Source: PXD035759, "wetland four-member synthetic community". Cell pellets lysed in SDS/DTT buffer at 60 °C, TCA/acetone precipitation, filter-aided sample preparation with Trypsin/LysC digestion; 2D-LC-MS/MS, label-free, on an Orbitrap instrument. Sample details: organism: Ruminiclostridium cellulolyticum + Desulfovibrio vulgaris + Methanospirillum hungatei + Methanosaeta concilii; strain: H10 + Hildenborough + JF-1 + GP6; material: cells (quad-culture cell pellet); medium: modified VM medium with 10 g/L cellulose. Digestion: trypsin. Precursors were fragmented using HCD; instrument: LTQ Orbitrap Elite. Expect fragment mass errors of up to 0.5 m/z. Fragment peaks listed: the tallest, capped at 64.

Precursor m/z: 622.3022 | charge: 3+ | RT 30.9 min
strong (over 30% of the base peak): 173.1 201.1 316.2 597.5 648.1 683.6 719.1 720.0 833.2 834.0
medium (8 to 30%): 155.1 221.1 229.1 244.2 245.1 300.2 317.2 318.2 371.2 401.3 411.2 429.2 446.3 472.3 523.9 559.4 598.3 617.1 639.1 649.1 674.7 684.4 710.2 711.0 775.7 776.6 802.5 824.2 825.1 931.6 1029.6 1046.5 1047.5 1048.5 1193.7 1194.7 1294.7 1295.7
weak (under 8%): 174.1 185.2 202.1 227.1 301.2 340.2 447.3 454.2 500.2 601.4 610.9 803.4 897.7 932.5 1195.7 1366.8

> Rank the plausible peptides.
AEDLAATFDENEIKGNK
Estimated confidence: 99%

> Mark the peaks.
a2 = 173.1, b2 = 201.1, y2-NH3 = 244.2, y3-H2O = 300.2, b3 = 316.2, y3 = 318.2, a4 or b8-H2O(2+) = 401.3, b4-H2O = 411.2, b4 = 429.2, y4 = 446.3, y4 isotope = 447.3, a5 = 472.3, b5 = 500.2, y9(2+) = 523.9, y5 = 559.4, y10(2+) = 597.5, y11(2+) = 648.1, y12(2+) = 683.6, y13(2+) = 719.1, y14(2+) = 775.7, y7 = 802.5, y7 isotope = 803.4, y15(2+) = 833.2, y16(2+) = 897.7, y8 = 931.6, y8 isotope = 932.5, y9 = 1046.5, y9 isotope = 1047.5, y10 = 1193.7, y10 isotope = 1194.7, y11 = 1294.7, y11 isotope = 1295.7

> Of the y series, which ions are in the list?
y3, y4, y5, y7, y8, y9, y10, y11, y12, y13, y14, y15 and y16.